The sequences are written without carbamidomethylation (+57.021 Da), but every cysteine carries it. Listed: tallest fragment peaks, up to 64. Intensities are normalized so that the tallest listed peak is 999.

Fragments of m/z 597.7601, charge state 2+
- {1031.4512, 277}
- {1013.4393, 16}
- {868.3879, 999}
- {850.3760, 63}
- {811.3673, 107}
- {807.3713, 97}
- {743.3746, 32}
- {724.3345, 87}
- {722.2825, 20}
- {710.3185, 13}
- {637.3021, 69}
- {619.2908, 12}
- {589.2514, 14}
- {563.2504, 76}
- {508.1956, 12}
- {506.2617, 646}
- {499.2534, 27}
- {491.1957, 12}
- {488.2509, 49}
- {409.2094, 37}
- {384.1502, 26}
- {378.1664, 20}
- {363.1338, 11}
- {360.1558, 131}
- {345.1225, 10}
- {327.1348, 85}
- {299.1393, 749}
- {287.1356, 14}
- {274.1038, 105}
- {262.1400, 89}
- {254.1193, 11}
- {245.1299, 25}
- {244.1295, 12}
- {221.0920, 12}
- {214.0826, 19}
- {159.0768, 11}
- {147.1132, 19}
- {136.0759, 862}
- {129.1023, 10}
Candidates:
1. YYGSSMPFDK (99%)
Calculated monoisotopic mass: 1193.5063 Da
Cleavages seen: 9 of 9
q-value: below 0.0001
Protein match: Lysosomal Pro-X carboxypeptidase (LOC113501510, A0A7E5WDH8)
Position in protein: 97-106
Organism: Trichoplusia ni
Neutral mass: 1193.506 Da
Identified fragments:
| m/z | ion |
|---|---|
| 129.10 | y1-H2O |
| 136.08 | immonium Y |
| 147.11 | y1 |
| 221.09 | int(YG) |
| 244.13 | y2-H2O |
| 245.13 | int(PF) |
| 262.14 | y2 |
| 299.14 | a2 |
| 327.13 | b2 |
| 360.16 | int(PFD) |
| 363.13 | int(GSSM) |
| 409.21 | y3 |
| 488.25 | y4-H2O |
| 491.20 | int(MPFD) |
| 506.26 | y4 |
| 589.25 | precursor-NH3 2+ |
| 619.29 | y5-H2O |
| 637.30 | y5 |
| 724.33 | y6 |
| 811.37 | y7 |
| 850.38 | y8-H2O |
| 868.39 | y8 |
| 1013.44 | y9-H2O |
| 1031.45 | y9 |

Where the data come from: The study's record names Spodoptera frugiperda and Trichoplusia ni. The sample: strain: High Five; material: cells; extract: tryptic peptides, high pH reversed-phase prefractionated; method: MaxQuant Andromeda peak list, HCD FTMS. Protein cleavage by trypsin. Processing: isotope clusters collapsed and converted to charge 1; other peaks left as measured.